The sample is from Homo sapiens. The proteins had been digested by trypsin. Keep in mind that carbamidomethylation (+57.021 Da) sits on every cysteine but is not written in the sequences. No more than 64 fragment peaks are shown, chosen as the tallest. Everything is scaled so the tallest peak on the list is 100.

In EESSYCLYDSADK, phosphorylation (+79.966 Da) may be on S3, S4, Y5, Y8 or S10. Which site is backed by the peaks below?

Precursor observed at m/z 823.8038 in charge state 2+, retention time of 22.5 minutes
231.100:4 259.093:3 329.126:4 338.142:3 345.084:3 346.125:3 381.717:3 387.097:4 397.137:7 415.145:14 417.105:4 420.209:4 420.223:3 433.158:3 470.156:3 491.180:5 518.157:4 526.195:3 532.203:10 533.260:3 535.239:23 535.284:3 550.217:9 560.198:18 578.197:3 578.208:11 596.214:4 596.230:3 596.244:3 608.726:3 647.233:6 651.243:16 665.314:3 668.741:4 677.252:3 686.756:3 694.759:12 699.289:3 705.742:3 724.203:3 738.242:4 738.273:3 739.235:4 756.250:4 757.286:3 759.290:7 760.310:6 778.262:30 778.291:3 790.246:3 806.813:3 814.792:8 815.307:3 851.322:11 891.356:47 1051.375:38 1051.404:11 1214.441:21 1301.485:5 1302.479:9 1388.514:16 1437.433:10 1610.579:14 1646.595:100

The observation of y4+ at 420.209 and y5+ at 535.239 is consistent with Y8 and inconsistent with S10. The modification must be on Y8, not on Y5, to fit y6+ at 778.262, y7+ at 891.356 and y8+ at 1051.375. The modification must be on Y8, not on S4, to fit y6+ at 778.262, y7+ at 891.356 and y8+ at 1051.375. EESSYCLY(ph)DSADK, modified at Y8.

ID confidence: firm, 99%
What each peak is: 231.100 [a2+] | 259.093 [b2+] | 346.125 [b3+] | 415.145 [b4-H2O+] | 420.209 [y4+] | 433.158 [b4+] | 526.195 [y8++] | 535.239 [y5+] | 578.208 [b5-H2O+] | 596.214 [b5+] | 651.243 [y10++] | 694.759 [y11++] | 738.242 [b6-H2O+] | 756.250 [b6+] | 759.290 [y12++] | 778.262 [y6+] | 814.792 [p-H2O++] | 851.322 [b7-H2O+] | 891.356 [y7+] | 1051.375 [y8+] | 1214.441 [y9+] | 1301.485 [y10+] | 1388.514 [y11+] | 1646.595 [p+]